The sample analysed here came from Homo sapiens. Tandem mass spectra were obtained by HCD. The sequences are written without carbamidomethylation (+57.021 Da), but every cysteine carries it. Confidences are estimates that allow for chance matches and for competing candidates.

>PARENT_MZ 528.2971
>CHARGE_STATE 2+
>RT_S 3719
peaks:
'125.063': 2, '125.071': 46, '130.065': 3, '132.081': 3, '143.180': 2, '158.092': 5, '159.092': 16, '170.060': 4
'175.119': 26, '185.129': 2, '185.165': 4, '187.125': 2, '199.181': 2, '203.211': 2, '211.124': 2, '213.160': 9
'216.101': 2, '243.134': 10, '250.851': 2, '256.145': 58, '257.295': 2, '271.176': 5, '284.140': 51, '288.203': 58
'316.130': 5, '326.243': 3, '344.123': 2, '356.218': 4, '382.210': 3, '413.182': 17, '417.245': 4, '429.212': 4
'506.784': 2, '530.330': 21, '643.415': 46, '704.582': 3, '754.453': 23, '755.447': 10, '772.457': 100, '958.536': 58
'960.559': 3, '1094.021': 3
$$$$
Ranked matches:
1) PWELLELR (confident, 99%)
Modified residues: none | Theoretical neutral mass: 1054.5811 Da | Intensity explained: 78% | Cleavages seen: 7 of 7 | Protein: Tyrosine--tRNA ligase, cytoplasmic (YARS1, P54577) | Residues: 86-93 | Taxon: Homo sapiens | Order taken from the database: none
Ion assignments: 175.119 y1 +R | 288.203 y2 +L | 417.245 y3 +E | 530.330 y4 +L | 643.415 y5 +L | 772.457 y6 +E | 958.536 y7 +W | 284.140 b2 +PW | 413.182 b3 +E | 158.092 y1-NH3 | 271.176 y2-NH3 | 256.145 a2 | 243.134 internal EL | 316.130 internal WE | 356.218 internal ELL | 429.212 internal WEL | 159.092 imm W